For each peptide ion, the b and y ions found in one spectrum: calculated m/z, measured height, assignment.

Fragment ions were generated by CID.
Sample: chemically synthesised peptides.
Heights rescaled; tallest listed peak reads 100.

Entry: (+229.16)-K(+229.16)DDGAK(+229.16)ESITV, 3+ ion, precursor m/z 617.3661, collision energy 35
219.134   3 "y2", 294.218   3 "b1++", 351.731   36 "b2++", 409.245   100 "b3++", 437.755   3 "b4++", 473.274   6 "b5++"
488.797   1 "y7++", 517.308   1 "y8++", 548.293   2 "y5", 574.822   2 "y9++", 587.428   5 "b1", 651.903   5 "b6++"
702.455   6 "b2", 716.424   8 "b7++", 759.940   16 "b8++", 816.482   20 "b9++", 817.482   13 "b3", 867.006   3 "b10++"
905.551   3 "y6", 1033.609   39 "y8", 1148.636   9 "y9", 1263.663   1 "y10"

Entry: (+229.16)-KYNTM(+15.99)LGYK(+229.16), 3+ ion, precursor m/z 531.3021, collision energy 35
355.226   6 "y4++", 368.713   3 "b4++", 376.276   44 "y1", 428.744   7 "y5++", 442.231   27 "b5++", 479.267   7 "y6++"
498.773   100 "b6++", 521.328   9 "b2", 539.339   34 "y2", 596.361   65 "y3", 608.815   47 "b8++", 617.821   2 "y8++"
635.371   6 "b3", 709.445   20 "y4", 736.419   3 "b4", 856.480   1 "y5", 883.455   3 "b5"

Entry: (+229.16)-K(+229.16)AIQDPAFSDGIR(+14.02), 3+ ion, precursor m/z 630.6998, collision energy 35
294.218   1 "b1++", 329.736   3 "b2++", 359.240   13 "y3", 386.278   6 "b3++", 450.308   6 "b4++", 507.821   100 "b5++"
556.347   1 "b6++", 561.299   2 "y5", 587.428   2 "b1", 591.866   5 "b7++", 665.400   3 "b8++", 708.367   3 "y6"
766.430   25 "b10++", 771.549   1 "b3", 794.940   5 "b11++", 851.482   2 "b12++", 876.457   33 "y8", 991.484   1 "y9"
1014.635   3 "b5"

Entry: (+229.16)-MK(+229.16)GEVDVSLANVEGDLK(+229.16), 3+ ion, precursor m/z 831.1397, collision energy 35
376.276   20 "y1", 452.770   7 "b4++", 489.360   31 "y2", 502.304   4 "b5++", 559.818   70 "b6++", 604.387   10 "y3"
609.352   23 "b7++", 637.861   5 "y10++", 652.868   35 "b8++", 661.408   45 "y4", 687.396   2 "y11++", 709.410   40 "b9++"
718.469   3 "b2", 744.909   56 "y12++", 775.490   2 "b3", 790.451   72 "y5", 794.443   3 "y13++", 801.950   100 "b11++"
851.484   76 "b12++", 889.519   15 "y6", 904.533   2 "b4", 916.005   58 "b13++", 944.516   10 "b14++", 1002.030   42 "b15++"
1003.601   41 "b5", 1058.572   31 "b16++", 1066.104   2 "y16++", 1074.599   18 "y8", 1118.628   5 "b6", 1187.683   4 "y9"
1217.696   5 "b7", 1274.715   5 "y10", 1304.728   4 "b8", 1373.784   9 "y11", 1417.812   2 "b9", 1488.850   4 "b10"

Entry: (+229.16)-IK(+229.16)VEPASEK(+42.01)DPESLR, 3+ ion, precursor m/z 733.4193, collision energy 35
343.254   1 "b1", 350.760   3 "b2++", 375.235   3 "y3", 400.294   3 "b3++", 464.815   18 "b4++", 513.342   2 "b5++"
548.860   5 "b6++", 592.376   2 "b7++", 601.330   56 "y5", 635.817   3 "y11++", 656.897   7 "b8++", 700.512   2 "b2"
716.357   2 "y6", 741.950   3 "b9++", 799.581   100 "b3", 886.463   3 "y7", 912.511   4 "b12++", 928.623   10 "b4"
1012.569   1 "b14++", 1015.505   1 "y8", 1096.713   2 "b6", 1102.537   3 "y9", 1270.627   8 "y11"